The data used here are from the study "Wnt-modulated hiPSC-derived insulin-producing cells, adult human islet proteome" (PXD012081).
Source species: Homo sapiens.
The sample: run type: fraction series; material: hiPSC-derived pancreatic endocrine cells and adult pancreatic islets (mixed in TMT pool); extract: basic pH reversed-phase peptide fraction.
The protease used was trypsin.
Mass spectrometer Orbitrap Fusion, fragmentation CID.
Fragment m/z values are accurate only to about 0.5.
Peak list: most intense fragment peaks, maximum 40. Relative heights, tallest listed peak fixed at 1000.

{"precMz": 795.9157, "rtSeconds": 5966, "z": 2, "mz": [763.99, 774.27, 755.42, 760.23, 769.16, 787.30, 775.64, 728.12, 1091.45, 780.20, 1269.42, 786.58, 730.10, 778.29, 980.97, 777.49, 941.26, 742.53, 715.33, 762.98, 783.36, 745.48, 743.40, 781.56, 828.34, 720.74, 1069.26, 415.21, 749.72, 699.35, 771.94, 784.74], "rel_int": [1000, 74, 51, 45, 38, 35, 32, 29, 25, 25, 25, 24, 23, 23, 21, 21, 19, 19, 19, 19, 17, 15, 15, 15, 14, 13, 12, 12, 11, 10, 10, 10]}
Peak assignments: 1269.42 = b_9 | 786.58 = p-H2O^2
Proposed sequence: [TMT6plex]-NAWNIIQAEM[Oxidation]R, 90%
Mods: a TMT 6/10/11-plex tag on the N-terminus and oxidation on M10
Chemical formula: C66[13C]4H112N19[15N]O20S
Error: -1.2 ppm
Cleavages seen: 1 of 10
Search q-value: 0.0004
Organism: Homo sapiens
Precursor neutral mass: 1589.817 Da
Order not fixed by the main ion series: N1-E9, M10-R11